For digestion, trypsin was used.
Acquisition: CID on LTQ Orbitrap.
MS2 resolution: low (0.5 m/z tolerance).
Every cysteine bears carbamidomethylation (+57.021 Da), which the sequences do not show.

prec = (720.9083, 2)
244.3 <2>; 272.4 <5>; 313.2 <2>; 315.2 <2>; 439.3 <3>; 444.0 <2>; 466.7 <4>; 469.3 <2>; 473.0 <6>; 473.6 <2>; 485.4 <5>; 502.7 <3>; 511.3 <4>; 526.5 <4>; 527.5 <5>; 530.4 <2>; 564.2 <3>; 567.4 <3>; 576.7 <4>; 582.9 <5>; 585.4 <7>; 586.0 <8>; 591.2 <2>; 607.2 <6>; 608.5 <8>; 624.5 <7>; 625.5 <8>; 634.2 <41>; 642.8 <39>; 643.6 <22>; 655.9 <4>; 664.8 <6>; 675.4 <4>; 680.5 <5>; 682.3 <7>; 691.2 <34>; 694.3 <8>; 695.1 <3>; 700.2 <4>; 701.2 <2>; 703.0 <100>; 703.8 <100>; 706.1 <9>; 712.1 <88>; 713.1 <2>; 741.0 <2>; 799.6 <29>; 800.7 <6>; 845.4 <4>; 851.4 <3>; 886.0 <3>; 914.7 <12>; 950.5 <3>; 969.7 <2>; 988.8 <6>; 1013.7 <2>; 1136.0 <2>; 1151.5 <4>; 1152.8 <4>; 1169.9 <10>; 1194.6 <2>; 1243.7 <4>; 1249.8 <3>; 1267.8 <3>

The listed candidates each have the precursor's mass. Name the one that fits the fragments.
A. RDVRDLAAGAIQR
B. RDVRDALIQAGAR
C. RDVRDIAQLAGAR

The answer is B, RDVRDALIQAGAR.

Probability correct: 0.98
Fragment matches: 244.3 a2, 272.4 b2, 485.4 y5-NH3, 527.5 b4, 624.5 b5-H2O, 625.5 b5-NH3, 634.2 b12++ or y12-H2O++, 642.8 b5 or y12++, 712.1 prec-H2O++, 799.6 y8, 800.7 y8 13C, 914.7 y9, 1152.8 y11-NH3, 1169.9 y11, 1249.8 b12-NH3, 1267.8 y12-NH3